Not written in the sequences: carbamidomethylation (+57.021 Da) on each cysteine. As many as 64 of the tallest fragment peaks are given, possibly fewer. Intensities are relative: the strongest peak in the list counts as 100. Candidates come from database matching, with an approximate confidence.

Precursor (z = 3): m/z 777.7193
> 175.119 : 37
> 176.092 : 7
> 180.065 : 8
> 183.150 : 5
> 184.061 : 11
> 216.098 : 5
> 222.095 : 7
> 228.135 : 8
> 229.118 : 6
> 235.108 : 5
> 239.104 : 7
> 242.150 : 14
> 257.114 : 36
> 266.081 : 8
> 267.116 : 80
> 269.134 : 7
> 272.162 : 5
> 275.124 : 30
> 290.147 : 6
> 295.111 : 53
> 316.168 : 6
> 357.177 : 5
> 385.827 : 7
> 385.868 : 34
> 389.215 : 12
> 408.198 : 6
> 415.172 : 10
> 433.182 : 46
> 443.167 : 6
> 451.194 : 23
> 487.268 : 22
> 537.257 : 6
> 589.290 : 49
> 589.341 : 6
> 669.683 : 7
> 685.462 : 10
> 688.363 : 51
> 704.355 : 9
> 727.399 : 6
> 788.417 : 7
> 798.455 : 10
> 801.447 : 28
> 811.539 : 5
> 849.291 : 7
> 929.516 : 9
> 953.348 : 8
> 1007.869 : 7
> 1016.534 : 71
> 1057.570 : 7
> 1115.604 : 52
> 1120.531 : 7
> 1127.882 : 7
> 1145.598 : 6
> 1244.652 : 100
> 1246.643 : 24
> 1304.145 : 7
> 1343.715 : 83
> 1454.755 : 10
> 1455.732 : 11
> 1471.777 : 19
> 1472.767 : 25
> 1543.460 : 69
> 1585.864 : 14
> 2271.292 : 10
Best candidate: AEDRM(+15.99)QIQVEVSQLVAEVDR [90%]
Molecular formula: C96H163N29O36S
Intensity explained: 44%
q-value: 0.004
Specificity: one end was not made by the enzyme
Assignments: y(1) 175.119, int(SQ) 216.098, int(QV) 228.135, int(VE) 229.118, int(QI) 242.150, y(2) 290.147, int(QVE) 357.177, y(3) 389.215, y(5) 589.290, y(6) 688.363, y(7) 801.447, y(8) 929.516, y(9) 1016.534, y(10) 1115.604, y(11) 1244.652, y(12) 1343.715, y(13)-NH3 1454.755, y(13) 1471.777

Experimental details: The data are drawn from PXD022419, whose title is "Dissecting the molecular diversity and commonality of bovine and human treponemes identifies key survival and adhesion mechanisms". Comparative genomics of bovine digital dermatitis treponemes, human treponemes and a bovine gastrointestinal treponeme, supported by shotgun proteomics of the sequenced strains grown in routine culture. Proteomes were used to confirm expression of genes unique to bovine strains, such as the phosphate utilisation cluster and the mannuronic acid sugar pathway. Experimental condition: organism: Treponema phagedenis; material: cell pellet. Protein cleavage by trypsin. The mass spectrometer was Q Exactive.